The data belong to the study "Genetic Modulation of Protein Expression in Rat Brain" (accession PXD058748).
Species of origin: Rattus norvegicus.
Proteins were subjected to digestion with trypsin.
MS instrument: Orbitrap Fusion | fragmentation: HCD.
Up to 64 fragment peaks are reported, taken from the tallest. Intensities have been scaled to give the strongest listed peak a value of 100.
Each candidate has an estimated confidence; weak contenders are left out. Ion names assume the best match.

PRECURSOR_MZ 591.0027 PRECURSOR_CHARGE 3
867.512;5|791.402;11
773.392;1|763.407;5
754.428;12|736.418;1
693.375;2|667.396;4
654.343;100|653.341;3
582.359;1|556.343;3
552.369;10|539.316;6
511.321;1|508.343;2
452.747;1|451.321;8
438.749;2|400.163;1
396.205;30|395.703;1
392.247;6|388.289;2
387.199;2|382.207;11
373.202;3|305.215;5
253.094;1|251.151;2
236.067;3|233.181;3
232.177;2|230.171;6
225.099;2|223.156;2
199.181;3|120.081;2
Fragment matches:
* 451.32 = y1 +K[TMTpro]
* 552.37 = y2 +T
* 667.40 = y3 +D
* 754.43 = y4 +S
* 867.51 = y5 +I
* 392.25 = b1 +[TMTpro]-S
* 539.32 = b2 +F
* 654.34 = b3 +D
* 791.40 = b4 +H
* 396.21 = b4++
* 452.75 = b5++ +L
* 736.42 = y4-H2O
* 773.39 = b4-H2O
* 387.20 = b4-H2O++
* 511.32 = a2
* 763.41 = a4
* 223.16 = internal-HL-CO
* 225.10 = internal-DH-CO
* 251.15 = internal-HL
* 253.09 = internal-DH
* 400.16 = internal-FDH
* 120.08 = immonium F
* 305.22 = intact tag
Best match: [TMTpro]-SFDHLISDTK[TMTpro]
Confidence: confident, 99%
Runners-up: n/a
Mods: a TMTpro tag on the N-terminus and a TMTpro tag on K10
Molecular formula: C67[13C]14H129N15[15N]4O24
Precursor error: +3.0 ppm
Cleavages seen: 9 of 9
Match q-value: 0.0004
Species: Rattus norvegicus
Order not fixed by the main ion series: none